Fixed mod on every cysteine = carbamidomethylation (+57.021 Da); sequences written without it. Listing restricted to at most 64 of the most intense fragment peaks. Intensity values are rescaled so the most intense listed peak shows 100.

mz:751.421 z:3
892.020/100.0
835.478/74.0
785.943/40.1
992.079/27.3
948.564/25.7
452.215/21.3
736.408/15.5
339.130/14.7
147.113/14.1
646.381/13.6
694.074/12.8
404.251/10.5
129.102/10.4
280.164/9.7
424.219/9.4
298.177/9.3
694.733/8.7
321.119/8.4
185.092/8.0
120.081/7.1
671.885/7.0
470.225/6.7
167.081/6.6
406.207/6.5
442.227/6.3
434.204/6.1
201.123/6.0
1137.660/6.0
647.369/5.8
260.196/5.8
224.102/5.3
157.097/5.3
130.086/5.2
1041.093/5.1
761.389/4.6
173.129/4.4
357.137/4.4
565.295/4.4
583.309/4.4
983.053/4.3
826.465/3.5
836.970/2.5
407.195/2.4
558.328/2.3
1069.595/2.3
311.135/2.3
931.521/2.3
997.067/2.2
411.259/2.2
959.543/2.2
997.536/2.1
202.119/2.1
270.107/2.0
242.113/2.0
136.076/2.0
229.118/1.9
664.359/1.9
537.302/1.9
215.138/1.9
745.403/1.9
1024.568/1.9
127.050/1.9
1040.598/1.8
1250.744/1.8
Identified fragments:
m/z 147.113: y1 +K
m/z 260.196: y2 +L
m/z 404.251: y4 +GS
m/z 646.381: y6 +LE
m/z 959.543: y9 +VVD
m/z 558.328: y10²⁺ +R
m/z 671.885: y12²⁺ +QV
m/z 736.408: y13²⁺ +E
m/z 785.943: y14²⁺ +V
m/z 835.478: y15²⁺ +V
m/z 892.020: y16²⁺ +L
m/z 948.564: y17²⁺ +L
m/z 992.079: y18²⁺ +S
m/z 1040.598: y19²⁺ +P
m/z 694.074: y19³⁺
m/z 270.107: b3 +DGP
m/z 357.137: b4 +S
m/z 470.225: b5 +L
m/z 583.309: b6 +L
m/z 647.369: b12²⁺
m/z 129.102: y1-H2O
m/z 130.086: y1-NH3
m/z 826.465: y15-H2O²⁺
m/z 339.130: b4-H2O
m/z 452.215: b5-H2O
m/z 565.295: b6-H2O
m/z 664.359: b7-H2O
m/z 242.113: a3
m/z 442.227: a5
m/z 157.097: int. PS-CO
m/z 167.081: int. PS-H2O
m/z 173.129: int. SL-CO
m/z 185.092: int. PS
m/z 201.123: int. SL
m/z 229.118: int. VE
m/z 280.164: int. PSL-H2O
m/z 298.177: int. PSL
m/z 411.259: int. PSLL
Interpretation: DGPSLLVVEQVRVVDLEGSLK
Estimated probability: 0.99
Modified residues: none | Formula: C99H170N26O33 | Theoretical neutral mass: 2251.2424 Da | Intensity explained: 83% | Cleavages seen: 14 of 20 | From protein: Leucine-rich repeat-containing protein 47 (LRRC47, Q8N1G4) | Protein positions: 543-563 | Species: Homo sapiens | Order not fixed by the main ion series: D1-G2, Q10-V11, V13-D15, L16-E17, G18-S19

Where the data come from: The sample was taken from Homo sapiens. Conditions of this sample: material: colorectal tissue, microdissected cells (FFPE); clinical group: adenoma. The sample was digested using trypsin. Precursor fragmentation: HCD.